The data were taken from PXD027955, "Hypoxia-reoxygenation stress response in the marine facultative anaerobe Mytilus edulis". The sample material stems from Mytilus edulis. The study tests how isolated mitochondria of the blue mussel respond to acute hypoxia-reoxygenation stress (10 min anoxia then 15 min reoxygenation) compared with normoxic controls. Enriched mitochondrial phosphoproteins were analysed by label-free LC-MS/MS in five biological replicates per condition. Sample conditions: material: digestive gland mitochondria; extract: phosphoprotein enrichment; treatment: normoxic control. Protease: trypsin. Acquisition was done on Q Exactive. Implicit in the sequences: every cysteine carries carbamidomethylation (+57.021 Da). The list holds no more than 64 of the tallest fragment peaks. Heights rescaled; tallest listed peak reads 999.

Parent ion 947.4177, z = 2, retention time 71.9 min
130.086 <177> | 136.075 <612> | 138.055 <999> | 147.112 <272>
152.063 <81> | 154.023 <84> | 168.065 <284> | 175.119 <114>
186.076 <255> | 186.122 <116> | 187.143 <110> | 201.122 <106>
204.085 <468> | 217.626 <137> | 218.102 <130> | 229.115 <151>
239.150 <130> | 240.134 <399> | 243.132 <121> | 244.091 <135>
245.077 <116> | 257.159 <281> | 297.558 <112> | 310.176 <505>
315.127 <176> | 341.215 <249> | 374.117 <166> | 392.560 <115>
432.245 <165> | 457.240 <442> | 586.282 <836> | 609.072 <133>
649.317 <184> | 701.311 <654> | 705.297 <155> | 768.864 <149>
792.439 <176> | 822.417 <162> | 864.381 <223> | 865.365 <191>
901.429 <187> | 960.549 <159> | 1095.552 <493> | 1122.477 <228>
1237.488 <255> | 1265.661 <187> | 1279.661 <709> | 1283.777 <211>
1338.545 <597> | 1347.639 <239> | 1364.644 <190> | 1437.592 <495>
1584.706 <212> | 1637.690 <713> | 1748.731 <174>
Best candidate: KQADITDEEYN[+0.9840]EFYK
How sure: 0.99
PTMs: deamidation on N11
Theoretical neutral mass: 1892.8316 Da
Mass error: -5.7 ppm
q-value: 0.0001
Protein match: HSP90B (MEDL_30224, A0A8S3SEB5)
Observed mass: 1892.821 Da
Stretches of unproven order: K1-Q2, A3-I5
Interpreted peaks:
586.282,y4
1637.690,y13
701.311,y5
136.075,imm(Y)
1338.545,y10
310.176,y2
1437.592,b12
457.240,y3
240.134,b2-17
257.159,b2
147.112,y1
1237.488,y9
1122.477,y8
864.381,y6
865.365,b14-18^2+
901.429,b8
130.086,y1-17
315.127,internal QAD
1748.731,y14-17
374.117,internal DEE
239.150,b2-18
245.077,internal DE